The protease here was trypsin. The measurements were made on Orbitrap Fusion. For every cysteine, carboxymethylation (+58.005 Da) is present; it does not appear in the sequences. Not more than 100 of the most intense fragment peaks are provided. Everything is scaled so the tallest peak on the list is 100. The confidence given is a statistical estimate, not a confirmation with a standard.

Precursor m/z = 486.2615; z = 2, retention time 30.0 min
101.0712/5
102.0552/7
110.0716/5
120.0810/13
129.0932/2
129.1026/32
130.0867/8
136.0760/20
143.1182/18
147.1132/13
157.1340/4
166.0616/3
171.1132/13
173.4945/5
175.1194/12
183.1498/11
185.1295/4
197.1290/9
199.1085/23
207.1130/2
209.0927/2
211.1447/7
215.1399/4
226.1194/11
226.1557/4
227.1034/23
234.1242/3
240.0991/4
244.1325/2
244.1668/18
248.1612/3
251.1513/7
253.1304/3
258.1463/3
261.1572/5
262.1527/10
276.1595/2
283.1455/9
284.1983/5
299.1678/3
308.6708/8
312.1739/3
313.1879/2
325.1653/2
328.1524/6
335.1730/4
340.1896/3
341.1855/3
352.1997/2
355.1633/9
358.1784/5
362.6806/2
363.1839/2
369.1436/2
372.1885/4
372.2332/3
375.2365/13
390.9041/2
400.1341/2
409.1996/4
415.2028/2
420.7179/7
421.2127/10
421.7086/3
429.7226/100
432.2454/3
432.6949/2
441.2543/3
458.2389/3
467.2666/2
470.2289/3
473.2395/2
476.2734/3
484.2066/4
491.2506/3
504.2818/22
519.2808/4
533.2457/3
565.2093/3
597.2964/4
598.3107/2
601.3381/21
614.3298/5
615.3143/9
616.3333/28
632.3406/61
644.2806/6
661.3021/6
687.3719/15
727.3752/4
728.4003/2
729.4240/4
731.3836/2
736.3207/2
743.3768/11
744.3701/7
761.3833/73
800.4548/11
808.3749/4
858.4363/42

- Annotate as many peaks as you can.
  * 175.1194 = y1 +R
* 262.1527 = y2 +S
* 375.2365 = y3 +L
* 504.2818 = y4 +E
* 632.3406 = y5 +Q
* 761.3833 = y6 +E
* 858.4363 = y7 +P
* 429.7226 = y7(2+)
* 211.1447 = b2 +LP
* 340.1896 = b3 +E
* 597.2964 = b5 +QE
* 244.1325 = y4-NH3(2+)
* 614.3298 = y5-H2O
* 615.3143 = y5-NH3
* 743.3768 = y6-H2O
* 372.1885 = y6-H2O(2+)
* 420.7179 = y7-H2O(2+)
* 421.2127 = y7-NH3(2+)
* 183.1498 = a2
* 199.1085 = internal-PE-CO
* 209.0927 = internal-PE-H2O
* 227.1034 = internal-PE
* 355.1633 = internal-PEQ
* 484.2066 = internal-PEQE
* 101.0712 = Imm-Q
* 102.0552 = Imm-E

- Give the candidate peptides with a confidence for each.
  LPEQELSR
Confidence in the match: confident
Likely co-fragmented peptide: AVIAPSGVEK (2+), giving y1 147.1132, b2 171.1132, y2 276.1595, b3 284.1983, y4 432.2454, y5 519.2808, y6 616.3333, y7 687.3719, y8 800.4548